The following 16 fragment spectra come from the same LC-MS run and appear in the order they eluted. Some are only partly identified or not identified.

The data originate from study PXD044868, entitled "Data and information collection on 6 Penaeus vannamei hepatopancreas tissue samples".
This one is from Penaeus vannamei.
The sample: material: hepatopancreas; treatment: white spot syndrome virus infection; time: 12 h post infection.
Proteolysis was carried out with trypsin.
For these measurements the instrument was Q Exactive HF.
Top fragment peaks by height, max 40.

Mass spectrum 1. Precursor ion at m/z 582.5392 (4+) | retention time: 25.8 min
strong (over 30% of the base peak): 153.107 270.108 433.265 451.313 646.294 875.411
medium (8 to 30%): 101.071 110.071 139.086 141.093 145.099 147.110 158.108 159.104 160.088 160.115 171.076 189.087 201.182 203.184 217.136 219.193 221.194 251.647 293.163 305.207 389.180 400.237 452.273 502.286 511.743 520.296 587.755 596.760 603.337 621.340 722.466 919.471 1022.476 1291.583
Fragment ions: 875.411 (y7), 1022.476 (y8), 511.743 (y8²⁺), 1291.583 (y11), 646.294 (y11²⁺), 433.265 (b1), 520.296 (b2), 621.340 (b3), 502.286 (b2-H2O), 603.337 (b3-H2O), 919.471 (b6-H2O), 270.108 (int PGD), 101.071 (immonium Q), 110.071 (immonium H)
Possible peptides:
* (itraq8)-QSTQTSVPGDFPHRDHDV [fairly confident, 90%]

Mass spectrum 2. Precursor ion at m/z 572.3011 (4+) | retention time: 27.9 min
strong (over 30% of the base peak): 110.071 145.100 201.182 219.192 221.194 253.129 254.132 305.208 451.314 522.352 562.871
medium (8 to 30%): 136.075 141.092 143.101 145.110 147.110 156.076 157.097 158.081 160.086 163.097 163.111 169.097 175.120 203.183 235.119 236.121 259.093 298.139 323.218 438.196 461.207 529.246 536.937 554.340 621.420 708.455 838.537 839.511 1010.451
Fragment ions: 451.314 (y1), 522.352 (y2), 621.420 (y3), 708.455 (y4), 298.139 (b5²⁺), 1010.451 (b9), 461.207 (b8-H2O²⁺), 110.071 (immonium H)
Possible peptides:
* LSHQEDQTAPAEGTLSVAK(itraq8) [fairly confident, 90%]

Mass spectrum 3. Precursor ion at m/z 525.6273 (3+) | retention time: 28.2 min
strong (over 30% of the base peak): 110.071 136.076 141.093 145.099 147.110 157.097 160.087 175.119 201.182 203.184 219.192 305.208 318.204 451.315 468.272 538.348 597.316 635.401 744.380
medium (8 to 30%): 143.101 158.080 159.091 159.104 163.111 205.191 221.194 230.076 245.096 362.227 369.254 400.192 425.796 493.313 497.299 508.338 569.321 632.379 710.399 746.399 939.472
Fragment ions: 451.315 (y1), 538.348 (y2), 635.401 (y3), 318.204 (y3²⁺), 468.272 (b1), 597.316 (b2), 710.399 (b3), 939.472 (b6), 569.321 (a2), 230.076 (int GGD), 136.076 (immonium Y)
Possible peptides:
* (itraq8)-YEIGGDPSK(itraq8) as its M+1 isotope [confident, 99%]

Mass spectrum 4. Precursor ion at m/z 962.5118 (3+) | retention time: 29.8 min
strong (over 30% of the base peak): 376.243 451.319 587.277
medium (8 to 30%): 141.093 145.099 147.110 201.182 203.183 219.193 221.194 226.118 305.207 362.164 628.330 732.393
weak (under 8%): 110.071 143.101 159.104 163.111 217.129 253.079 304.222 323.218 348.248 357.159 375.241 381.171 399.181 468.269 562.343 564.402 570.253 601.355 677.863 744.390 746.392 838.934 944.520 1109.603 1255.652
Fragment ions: 451.319 (y1), 564.402 (y2), 375.241 (y4²⁺), 1109.603 (y7), 1255.652 (b6), 628.330 (b6²⁺), 677.863 (b7²⁺), 746.392 (b8²⁺), 838.934 (b10²⁺), 110.071 (immonium H)
Possible peptides:
* (itraq8)-K(itraq8)GC(cam)ADDVHANVC(cam)EAANLK(itraq8) as its M+1 isotope [fairly confident, 90%]

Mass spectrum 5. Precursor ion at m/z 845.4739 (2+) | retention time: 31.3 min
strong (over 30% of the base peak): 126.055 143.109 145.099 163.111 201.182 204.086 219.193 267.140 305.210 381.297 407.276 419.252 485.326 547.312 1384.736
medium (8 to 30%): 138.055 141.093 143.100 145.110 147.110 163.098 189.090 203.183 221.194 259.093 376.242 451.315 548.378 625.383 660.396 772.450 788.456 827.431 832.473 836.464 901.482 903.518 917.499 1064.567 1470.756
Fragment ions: 451.315 (y1), 625.383 (y3), 772.450 (y4), 901.482 (y5), 419.252 (b1), 547.312 (b2), 660.396 (b3), 788.456 (b4), 917.499 (b5), 1064.567 (b6), 836.464 (prec-NH3²⁺), 305.210 (intact tag)
Possible peptides:
* (itraq8)-NQLQEFSSK(itraq8) as its M+1 isotope [confident, 99%]

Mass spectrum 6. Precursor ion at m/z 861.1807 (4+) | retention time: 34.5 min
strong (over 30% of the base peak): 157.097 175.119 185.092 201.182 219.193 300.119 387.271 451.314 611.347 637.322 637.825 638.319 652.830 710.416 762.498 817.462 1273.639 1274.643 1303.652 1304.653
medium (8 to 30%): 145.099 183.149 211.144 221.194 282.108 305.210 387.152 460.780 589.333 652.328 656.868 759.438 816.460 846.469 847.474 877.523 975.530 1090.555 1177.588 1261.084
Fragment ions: 451.314 (y1), 611.347 (y2), 710.416 (y3), 460.780 (y5²⁺), 1261.084 (b20²⁺), 305.210 (intact tag)
Possible peptides:
* (itraq8)-SFVC(cam)AGGEEGK(itraq8)DAC(cam)TGDGGGPLVC(cam)K(itraq8) as its M+1 isotope [tentative, 60%]
* other [tentative, 40%]

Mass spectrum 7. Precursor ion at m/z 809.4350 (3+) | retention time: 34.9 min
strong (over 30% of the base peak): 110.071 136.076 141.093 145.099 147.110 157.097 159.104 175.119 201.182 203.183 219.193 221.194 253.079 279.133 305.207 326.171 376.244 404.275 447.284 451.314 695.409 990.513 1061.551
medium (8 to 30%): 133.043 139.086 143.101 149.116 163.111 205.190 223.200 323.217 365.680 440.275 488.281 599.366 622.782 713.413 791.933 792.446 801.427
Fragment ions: 175.119 (y1), 488.281 (y4), 791.933 (y14²⁺), 990.513 (y18²⁺), 376.244 (b1), 447.284 (b2)
Possible peptides:
* (itraq8)-AAPGQN(deam)AILVSPQDRDAIER [tentative, 50%]
* (itraq8)-AAPGQ(deam)NAILVSPQDRDAIER [doubtful, 5%]
* other [tentative, 45%]

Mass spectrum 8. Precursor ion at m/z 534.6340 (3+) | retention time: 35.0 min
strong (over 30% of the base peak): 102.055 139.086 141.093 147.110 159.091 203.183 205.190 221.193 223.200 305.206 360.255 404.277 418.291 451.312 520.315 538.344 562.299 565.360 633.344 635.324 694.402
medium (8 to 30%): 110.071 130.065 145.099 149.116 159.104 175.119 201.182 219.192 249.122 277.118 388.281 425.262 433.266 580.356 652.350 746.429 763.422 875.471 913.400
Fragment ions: 451.312 (y1), 580.356 (y2), 433.266 (b1), 633.344 (b3), 746.429 (b4), 875.471 (b5), 102.055 (immonium E)
Possible peptides:
* (itraq8)-QEALEFEK(itraq8) [fairly confident, 90%]

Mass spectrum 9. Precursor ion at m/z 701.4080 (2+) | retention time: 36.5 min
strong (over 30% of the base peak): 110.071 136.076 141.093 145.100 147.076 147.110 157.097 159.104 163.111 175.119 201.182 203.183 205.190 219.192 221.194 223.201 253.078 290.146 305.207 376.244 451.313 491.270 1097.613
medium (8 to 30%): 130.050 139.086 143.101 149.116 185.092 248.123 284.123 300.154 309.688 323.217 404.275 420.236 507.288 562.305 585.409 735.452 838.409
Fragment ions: 451.313 (y1), 376.244 (b1), 491.270 (b2), 562.305 (b3), 838.409 (b5), 305.207 (intact tag)
Possible peptides:
* (itraq8)-ADAFEIK(itraq8) [confident, 98%]

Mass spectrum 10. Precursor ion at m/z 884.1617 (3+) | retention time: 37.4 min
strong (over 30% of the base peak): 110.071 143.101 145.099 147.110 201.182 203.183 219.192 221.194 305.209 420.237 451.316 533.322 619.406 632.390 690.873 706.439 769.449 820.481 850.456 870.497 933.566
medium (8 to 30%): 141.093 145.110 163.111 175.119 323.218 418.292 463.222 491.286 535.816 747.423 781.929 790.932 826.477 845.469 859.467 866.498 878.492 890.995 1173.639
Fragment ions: 451.316 (y1), 619.406 (y3), 706.439 (y4), 820.481 (y5), 933.566 (y6), 535.816 (y7²⁺), 890.995 (y15²⁺), 420.237 (b1), 533.322 (b2), 632.390 (b3), 769.449 (b4), 870.497 (b5), 690.873 (b11²⁺), 790.932 (b13²⁺), 859.467 (b14²⁺), 781.929 (b13-H2O²⁺), 850.456 (b14-H2O²⁺), 878.492 (prec-NH3³⁺), 110.071 (immonium H)
Possible peptides:
* (itraq8)-DIVHTPGVAADLSHINSPAK(itraq8) [confident, 99%]

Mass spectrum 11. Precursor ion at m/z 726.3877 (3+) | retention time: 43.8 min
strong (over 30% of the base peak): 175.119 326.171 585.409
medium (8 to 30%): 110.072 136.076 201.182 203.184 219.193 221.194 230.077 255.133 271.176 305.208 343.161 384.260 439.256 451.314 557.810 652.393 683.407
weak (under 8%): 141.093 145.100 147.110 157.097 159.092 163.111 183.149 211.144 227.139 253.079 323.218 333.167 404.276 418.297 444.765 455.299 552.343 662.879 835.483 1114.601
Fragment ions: 451.314 (y1), 652.393 (y3), 444.765 (y5²⁺), 557.810 (y7²⁺), 662.879 (y9²⁺), 230.077 (b2), 343.161 (b3), 110.072 (immonium H), 136.076 (immonium Y)
Possible peptides:
* DNLLYYAPLPEHVNSK(itraq8) [fairly confident, 90%]

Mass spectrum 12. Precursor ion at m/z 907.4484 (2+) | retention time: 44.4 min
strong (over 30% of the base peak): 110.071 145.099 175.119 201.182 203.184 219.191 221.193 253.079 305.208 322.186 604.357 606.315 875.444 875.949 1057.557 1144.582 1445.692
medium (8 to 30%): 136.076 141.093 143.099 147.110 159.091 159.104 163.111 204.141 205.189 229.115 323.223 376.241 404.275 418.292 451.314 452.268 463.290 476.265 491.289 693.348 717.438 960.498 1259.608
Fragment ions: 175.119 (y1), 491.289 (b1), 606.315 (b2), 693.348 (b3), 960.498 (y8-CH4SO), 1057.557 (y9-CH4SO), 1144.582 (y10-CH4SO), 1259.608 (y11-CH4SO), 463.290 (a1), 875.444 (prec-CH4SO²⁺), 136.076 (immonium Y), 159.091 (immonium W), 875.949 (prec-CH4SO²⁺ 13C)
Possible peptides:
* (itraq8)-WDSPPYPTMM(ox)IR [doubtful, 20%]
* (itraq8)-WDSPPYPTM(ox)MIR [doubtful, 20%]
* (itraq8)-WDSP(ox)PYPTMMIR [doubtful, 5%]
* (itraq8)-WDSPP(ox)YPTMMIR [doubtful, 5%]
* other [tentative, 50%]

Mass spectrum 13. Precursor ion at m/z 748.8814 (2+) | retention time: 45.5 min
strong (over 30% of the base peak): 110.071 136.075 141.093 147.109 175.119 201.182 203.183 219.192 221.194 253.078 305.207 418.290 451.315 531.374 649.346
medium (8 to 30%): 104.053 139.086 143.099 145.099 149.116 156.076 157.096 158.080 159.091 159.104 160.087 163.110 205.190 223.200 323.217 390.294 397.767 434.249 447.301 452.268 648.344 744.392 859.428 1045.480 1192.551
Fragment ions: 175.119 (y1), 744.392 (y5), 859.428 (y6), 1045.480 (y8), 110.071 (immonium H), 159.091 (immonium W)
Possible peptides:
* (itraq8)-FADDFHVWR [leaning, 65%]
* other [doubtful, 35%]

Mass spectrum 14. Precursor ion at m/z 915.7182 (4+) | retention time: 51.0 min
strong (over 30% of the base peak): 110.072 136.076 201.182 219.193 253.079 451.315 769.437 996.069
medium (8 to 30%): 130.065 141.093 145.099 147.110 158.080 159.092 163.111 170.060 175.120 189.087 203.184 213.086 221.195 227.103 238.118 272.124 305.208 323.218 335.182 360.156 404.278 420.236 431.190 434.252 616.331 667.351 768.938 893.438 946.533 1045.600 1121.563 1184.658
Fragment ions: 434.252 (b1), 769.437 (b8²⁺), 946.533 (b12²⁺), 996.069 (b13²⁺), 1045.600 (b14²⁺), 360.156 (int PDF), 431.190 (int PDFA), 136.076 (immonium Y)
Possible peptides:
* (itraq8)-EVEVENTK(itraq8)PGTVVVYDYYEPDFAVSTT [tentative, 60%]
* other [tentative, 40%]

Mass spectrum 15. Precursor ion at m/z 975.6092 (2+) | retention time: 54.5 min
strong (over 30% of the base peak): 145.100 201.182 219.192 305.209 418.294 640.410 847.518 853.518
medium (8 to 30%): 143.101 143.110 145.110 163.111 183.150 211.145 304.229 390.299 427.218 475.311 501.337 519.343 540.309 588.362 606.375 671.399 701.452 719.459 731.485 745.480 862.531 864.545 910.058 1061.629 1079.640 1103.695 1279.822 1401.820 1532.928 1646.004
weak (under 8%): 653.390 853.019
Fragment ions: 671.399 (y6), 1103.695 (y7), 1532.928 (y11), 418.294 (b1), 519.343 (b2), 606.375 (b3), 719.459 (b4), 847.518 (b5), 1279.822 (b6), 640.410 (b6²⁺), 745.480 (b8²⁺), 853.518 (b10²⁺), 910.058 (b11²⁺), 653.390 (y6-H2O), 501.337 (b2-H2O), 588.362 (b3-H2O), 701.452 (b4-H2O), 390.299 (a1), 183.150 (int PL-CO), 211.145 (int PL), 427.218 (int PLTD), 305.209 (intact tag)
Possible peptides:
* (itraq8)-LTSIQK(itraq8)PLTDLL [confident, 99%]

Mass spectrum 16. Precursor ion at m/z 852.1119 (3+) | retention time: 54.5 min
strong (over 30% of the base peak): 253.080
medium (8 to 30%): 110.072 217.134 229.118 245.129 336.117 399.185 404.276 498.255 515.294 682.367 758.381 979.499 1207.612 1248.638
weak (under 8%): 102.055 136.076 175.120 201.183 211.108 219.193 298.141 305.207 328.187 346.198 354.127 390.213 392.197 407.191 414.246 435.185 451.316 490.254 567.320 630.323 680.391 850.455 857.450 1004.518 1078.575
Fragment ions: 175.120 (y1), 414.246 (y4), 515.294 (y5), 630.323 (y6), 758.381 (y7), 857.450 (y8), 1004.518 (y9), 1248.638 (y11), 682.367 (b3), 850.455 (b5), 979.499 (b6), 1078.575 (b7), 1207.612 (b8), 298.141 (int PAE), 328.187 (int VEV), 392.197 (int PFF), 102.055 (immonium E), 136.076 (immonium Y)
Possible peptides:
* (itraq8)-VYDPAEVEVPFFVQDTPAAR [confident, 99%]